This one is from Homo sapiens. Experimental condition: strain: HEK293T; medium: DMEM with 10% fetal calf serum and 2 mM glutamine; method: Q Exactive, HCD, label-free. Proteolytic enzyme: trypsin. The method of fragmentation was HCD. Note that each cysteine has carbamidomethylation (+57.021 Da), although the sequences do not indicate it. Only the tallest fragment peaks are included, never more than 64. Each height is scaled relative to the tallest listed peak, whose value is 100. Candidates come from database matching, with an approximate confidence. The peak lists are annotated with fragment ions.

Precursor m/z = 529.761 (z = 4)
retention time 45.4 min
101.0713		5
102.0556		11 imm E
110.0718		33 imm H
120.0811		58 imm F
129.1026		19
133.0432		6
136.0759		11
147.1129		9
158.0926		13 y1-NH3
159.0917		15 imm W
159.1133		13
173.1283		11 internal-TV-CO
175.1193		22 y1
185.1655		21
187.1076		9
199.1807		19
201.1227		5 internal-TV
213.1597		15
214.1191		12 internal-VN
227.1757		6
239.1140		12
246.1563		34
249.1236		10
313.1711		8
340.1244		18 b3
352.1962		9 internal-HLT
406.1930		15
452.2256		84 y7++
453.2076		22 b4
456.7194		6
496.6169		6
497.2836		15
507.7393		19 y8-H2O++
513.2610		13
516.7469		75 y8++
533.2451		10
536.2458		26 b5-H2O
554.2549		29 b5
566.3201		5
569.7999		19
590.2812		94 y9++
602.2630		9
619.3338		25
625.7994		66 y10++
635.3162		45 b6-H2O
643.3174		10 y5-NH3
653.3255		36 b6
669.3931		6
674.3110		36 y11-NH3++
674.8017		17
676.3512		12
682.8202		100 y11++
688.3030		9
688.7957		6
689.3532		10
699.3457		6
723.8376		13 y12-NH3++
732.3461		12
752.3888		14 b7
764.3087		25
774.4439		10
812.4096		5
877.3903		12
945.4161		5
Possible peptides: {"SDHLTVVNAFEGWEEARR": "99%"}
Modified residues: none
Chemical formula: C92H138N28O30
Bond coverage: 10 of 17
From protein: ATP-dependent DNA/RNA helicase DHX36 (DHX36, Q9H2U1)
Protein's organism: Homo sapiens
Observed mass: 2115.015 Da